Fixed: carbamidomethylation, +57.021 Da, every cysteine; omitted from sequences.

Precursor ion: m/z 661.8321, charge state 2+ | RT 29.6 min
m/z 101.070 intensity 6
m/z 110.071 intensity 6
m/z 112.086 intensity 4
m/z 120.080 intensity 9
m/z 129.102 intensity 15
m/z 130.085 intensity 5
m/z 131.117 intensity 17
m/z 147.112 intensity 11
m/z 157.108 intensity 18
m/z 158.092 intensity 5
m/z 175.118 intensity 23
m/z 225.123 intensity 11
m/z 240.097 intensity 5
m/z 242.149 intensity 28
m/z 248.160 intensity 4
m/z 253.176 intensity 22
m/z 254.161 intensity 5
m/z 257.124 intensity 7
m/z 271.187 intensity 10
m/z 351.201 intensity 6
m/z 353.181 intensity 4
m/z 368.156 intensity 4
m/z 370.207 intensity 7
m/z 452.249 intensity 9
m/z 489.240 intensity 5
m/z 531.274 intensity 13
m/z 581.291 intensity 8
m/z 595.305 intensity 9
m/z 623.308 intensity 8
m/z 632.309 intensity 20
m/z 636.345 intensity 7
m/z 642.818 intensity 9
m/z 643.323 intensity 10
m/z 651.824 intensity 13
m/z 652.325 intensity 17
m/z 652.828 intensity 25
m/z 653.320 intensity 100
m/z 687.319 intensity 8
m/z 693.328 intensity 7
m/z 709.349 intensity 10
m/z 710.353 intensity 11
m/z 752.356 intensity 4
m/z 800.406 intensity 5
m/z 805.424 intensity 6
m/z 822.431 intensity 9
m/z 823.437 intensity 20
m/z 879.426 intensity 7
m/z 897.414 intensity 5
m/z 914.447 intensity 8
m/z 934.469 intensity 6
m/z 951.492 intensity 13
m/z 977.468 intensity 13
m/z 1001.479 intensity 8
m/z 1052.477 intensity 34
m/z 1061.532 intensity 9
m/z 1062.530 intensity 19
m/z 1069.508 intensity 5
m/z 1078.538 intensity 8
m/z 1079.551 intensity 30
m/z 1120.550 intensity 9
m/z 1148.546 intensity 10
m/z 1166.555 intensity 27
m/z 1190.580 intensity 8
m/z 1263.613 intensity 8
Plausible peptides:
- RPW[Trp->Kynurenin]GGELNSFR	strong
Molecular formula: C58H87N19O17 | Monoisotopic mass: 1321.6527 Da | Intensity explained: 41% | Backbone bonds with an ion: 8 of 10 | Precursor neutral mass: 1321.650 Da | Stretches of unproven order: G4-E6
Labelled peaks:
m/z 101.070 intensity 6 label ?
m/z 110.071 intensity 6 label ?
m/z 112.086 intensity 4 label Imm-R-NH3
m/z 120.080 intensity 9 label Imm-F
m/z 129.102 intensity 15 label ?
m/z 130.085 intensity 5 label ?
m/z 131.117 intensity 17 label ?
m/z 147.112 intensity 11 label ?
m/z 157.108 intensity 18 label y1-H2O
m/z 158.092 intensity 5 label y1-NH3
m/z 175.118 intensity 23 label y1
m/z 225.123 intensity 11 label ?
m/z 240.097 intensity 5 label ?
m/z 242.149 intensity 28 label ?
m/z 248.160 intensity 4 label ?
m/z 253.176 intensity 22 label ?
m/z 254.161 intensity 5 label b2
m/z 257.124 intensity 7 label ?
m/z 271.187 intensity 10 label ?
m/z 351.201 intensity 6 label ?
m/z 353.181 intensity 4 label ?
m/z 368.156 intensity 4 label ?
m/z 370.207 intensity 7 label ?
m/z 452.249 intensity 9 label ?
m/z 489.240 intensity 5 label ?
m/z 531.274 intensity 13 label ?
m/z 581.291 intensity 8 label ?
m/z 595.305 intensity 9 label ?
m/z 623.308 intensity 8 label ?
m/z 632.309 intensity 20 label ?
m/z 636.345 intensity 7 label y5
m/z 642.818 intensity 9 label ?
m/z 643.323 intensity 10 label ?
m/z 651.824 intensity 13 label ?
m/z 652.325 intensity 17 label ?
m/z 652.828 intensity 25 label p-H2O++
m/z 653.320 intensity 100 label p-NH3++
m/z 687.319 intensity 8 label b6
m/z 693.328 intensity 7 label ?
m/z 709.349 intensity 10 label ?
m/z 710.353 intensity 11 label ?
m/z 752.356 intensity 4 label ?
m/z 800.406 intensity 5 label b7
m/z 805.424 intensity 6 label ?
m/z 822.431 intensity 9 label ?
m/z 823.437 intensity 20 label ?
m/z 879.426 intensity 7 label y8
m/z 897.414 intensity 5 label b8-NH3
m/z 914.447 intensity 8 label b8
m/z 934.469 intensity 6 label ?
m/z 951.492 intensity 13 label ?
m/z 977.468 intensity 13 label ?
m/z 1001.479 intensity 8 label b9
m/z 1052.477 intensity 34 label y9-NH3
m/z 1061.532 intensity 9 label ?
m/z 1062.530 intensity 19 label ?
m/z 1069.508 intensity 5 label y9
m/z 1078.538 intensity 8 label ?
m/z 1079.551 intensity 30 label ?
m/z 1120.550 intensity 9 label a10
m/z 1148.546 intensity 10 label b10
m/z 1166.555 intensity 27 label y10
m/z 1190.580 intensity 8 label ?
m/z 1263.613 intensity 8 label ?

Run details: The sample originates from Prevotella intermedia ATCC 25611 = DSM 20706. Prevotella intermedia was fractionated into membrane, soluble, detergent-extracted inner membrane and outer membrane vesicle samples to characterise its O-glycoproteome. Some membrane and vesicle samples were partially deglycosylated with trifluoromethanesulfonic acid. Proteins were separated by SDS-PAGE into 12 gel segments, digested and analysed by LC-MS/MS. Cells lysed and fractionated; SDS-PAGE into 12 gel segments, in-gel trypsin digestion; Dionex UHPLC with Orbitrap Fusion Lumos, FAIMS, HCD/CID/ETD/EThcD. Conditions of this sample: strain: ATCC 25611. Digestion protease: trypsin. Instrument of acquisition: Orbitrap Fusion Lumos.